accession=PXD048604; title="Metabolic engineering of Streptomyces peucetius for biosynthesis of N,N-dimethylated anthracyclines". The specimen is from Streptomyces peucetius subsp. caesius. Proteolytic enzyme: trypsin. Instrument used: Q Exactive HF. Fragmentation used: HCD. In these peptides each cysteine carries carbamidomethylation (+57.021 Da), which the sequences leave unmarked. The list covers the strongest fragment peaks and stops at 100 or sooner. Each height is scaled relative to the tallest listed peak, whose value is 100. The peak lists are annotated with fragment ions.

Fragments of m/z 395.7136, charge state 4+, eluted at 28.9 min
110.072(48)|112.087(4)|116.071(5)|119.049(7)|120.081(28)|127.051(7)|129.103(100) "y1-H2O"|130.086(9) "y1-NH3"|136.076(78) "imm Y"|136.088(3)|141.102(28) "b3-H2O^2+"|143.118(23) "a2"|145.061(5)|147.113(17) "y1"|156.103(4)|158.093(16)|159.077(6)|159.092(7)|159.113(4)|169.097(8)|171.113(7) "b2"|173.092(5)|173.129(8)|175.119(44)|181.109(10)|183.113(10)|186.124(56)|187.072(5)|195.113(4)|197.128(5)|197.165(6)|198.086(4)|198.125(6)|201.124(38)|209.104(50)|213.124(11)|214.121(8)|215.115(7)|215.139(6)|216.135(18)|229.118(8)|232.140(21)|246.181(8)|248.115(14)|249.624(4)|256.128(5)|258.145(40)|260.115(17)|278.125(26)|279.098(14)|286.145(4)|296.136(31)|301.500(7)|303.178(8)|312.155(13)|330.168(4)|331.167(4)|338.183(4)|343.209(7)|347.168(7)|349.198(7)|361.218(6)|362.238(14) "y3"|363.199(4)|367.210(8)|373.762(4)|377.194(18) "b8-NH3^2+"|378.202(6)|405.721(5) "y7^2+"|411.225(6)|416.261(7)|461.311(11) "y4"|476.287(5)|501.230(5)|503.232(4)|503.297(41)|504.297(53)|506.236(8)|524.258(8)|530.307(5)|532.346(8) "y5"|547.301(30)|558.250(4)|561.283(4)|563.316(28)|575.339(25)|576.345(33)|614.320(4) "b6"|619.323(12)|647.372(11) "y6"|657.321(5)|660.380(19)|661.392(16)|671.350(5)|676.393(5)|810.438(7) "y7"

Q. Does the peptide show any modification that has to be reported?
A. No.

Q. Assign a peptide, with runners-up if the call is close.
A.
* LGKDAEGVYDAVSKK, probability 99%

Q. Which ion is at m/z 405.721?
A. What appears at m/z 405.721 is y7^2+, namely the last 7 residues (YDAVSKK), charge 2+.

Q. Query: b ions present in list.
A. b2 and b6.

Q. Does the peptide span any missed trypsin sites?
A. 2, located after K3 and K14.

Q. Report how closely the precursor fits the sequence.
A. With a calculated m/z of 395.7136, the error comes to 0.0 ppm.